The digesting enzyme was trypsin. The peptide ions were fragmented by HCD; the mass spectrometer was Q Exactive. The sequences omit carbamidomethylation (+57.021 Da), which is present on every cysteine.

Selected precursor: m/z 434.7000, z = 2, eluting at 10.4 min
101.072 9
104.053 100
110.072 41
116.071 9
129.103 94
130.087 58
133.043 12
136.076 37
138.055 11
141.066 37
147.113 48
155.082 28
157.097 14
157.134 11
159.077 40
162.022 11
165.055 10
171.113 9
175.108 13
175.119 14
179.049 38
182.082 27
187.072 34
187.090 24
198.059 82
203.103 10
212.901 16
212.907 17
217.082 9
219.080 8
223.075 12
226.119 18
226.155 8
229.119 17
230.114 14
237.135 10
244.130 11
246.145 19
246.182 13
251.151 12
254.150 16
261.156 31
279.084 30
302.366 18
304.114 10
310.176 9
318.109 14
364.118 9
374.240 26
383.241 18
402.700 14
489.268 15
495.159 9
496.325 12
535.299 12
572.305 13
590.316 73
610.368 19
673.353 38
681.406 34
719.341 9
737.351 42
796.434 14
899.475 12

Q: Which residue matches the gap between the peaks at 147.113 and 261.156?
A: Delta = 114.043; match: asparagine (N) (residue mass 114.043).

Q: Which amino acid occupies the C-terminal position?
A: Lysine, symbol K.

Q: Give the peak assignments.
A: 147.113 is y1 +K | 261.156 is y2 +N | 374.240 is y3 +L | 489.268 is y4 +D | 590.316 is y5 +T | 737.351 is y6 +M(+15.99) | 279.084 is b2 +MM(+15.99) | 495.159 is b4 +TD | 129.103 is y1-18 | 130.087 is y1-17 | 244.130 is y2-17 | 572.305 is y5-18 | 673.353 is y6-64 | 719.341 is y6-18 | 402.700 is parent-64(2+) | 364.118 is internal M(+15.99)TD | 104.053 is Imm-M

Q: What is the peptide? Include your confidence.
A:
- MM(+15.99)TDLNK | very high, 99%

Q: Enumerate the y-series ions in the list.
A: y1, y2, y3, y4, y5 and y6.

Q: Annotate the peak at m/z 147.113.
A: Peak at m/z 147.113, assigned y1: the last residue (K), charge 1+.